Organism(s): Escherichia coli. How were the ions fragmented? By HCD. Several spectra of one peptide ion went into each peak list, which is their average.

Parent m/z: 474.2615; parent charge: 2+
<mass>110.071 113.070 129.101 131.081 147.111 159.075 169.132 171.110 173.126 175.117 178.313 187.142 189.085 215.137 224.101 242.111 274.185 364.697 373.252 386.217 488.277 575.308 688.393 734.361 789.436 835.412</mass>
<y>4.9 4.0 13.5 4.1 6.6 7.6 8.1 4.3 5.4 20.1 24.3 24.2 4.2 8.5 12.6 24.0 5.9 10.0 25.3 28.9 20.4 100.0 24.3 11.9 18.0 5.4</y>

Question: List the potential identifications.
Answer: ASTISN[Deamidated]VVR
Confidence: firm, 99%

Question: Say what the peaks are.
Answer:
a(2): 131.081
b(2): 159.075
y(1): 175.117
int. TI-CO: 187.142
int. ST: 189.085
int. TI: 215.137
b(3)-H2O: 242.111
y(2): 274.185
y(3): 373.252
y(7)-H2O++: 386.217
y(4): 488.277
y(5): 575.308
y(6): 688.393
y(7): 789.436

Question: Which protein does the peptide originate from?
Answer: ATP synthase subunit alpha (atpA, P0ABB0), residues 202 to 210.